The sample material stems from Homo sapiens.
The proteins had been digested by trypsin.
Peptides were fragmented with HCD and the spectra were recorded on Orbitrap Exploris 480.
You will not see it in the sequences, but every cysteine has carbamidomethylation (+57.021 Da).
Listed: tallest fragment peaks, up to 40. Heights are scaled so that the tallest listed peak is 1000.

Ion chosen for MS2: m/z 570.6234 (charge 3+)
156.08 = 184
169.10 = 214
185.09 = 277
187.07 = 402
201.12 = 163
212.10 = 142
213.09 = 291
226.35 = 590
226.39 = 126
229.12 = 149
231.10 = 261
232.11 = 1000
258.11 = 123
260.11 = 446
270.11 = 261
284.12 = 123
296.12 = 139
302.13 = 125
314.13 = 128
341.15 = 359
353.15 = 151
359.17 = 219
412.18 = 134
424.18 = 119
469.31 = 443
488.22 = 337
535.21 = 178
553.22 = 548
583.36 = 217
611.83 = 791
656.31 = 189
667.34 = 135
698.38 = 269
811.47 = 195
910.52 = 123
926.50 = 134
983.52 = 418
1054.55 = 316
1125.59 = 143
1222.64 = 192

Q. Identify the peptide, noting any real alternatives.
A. CVVEPAAGDLDNPPKK
Conf.: 99%

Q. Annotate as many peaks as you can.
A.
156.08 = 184 unassigned
169.10 = 214 int. PA
185.09 = 277 unassigned
187.07 = 402 unassigned
201.12 = 163 int. VE-CO
212.10 = 142 int. NP
213.09 = 291 unassigned
226.35 = 590 unassigned
226.39 = 126 unassigned
229.12 = 149 int. VE
231.10 = 261 unassigned
232.11 = 1000 a2
258.11 = 123 unassigned
260.11 = 446 b2
270.11 = 261 unassigned
284.12 = 123 unassigned
296.12 = 139 unassigned
302.13 = 125 unassigned
314.13 = 128 unassigned
341.15 = 359 unassigned
353.15 = 151 unassigned
359.17 = 219 unassigned
412.18 = 134 int. PAAGD
424.18 = 119 int. DNPP
469.31 = 443 y4
488.22 = 337 b4
535.21 = 178 unassigned
553.22 = 548 unassigned
583.36 = 217 y5
611.83 = 791 y12²⁺
656.31 = 189 b6
667.34 = 135 y13-H2O²⁺
698.38 = 269 y6
811.47 = 195 y7
910.52 = 123 unassigned
926.50 = 134 y8
983.52 = 418 y9
1054.55 = 316 y10
1125.59 = 143 y11
1222.64 = 192 y12

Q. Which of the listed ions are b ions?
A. b2, b4 and b6.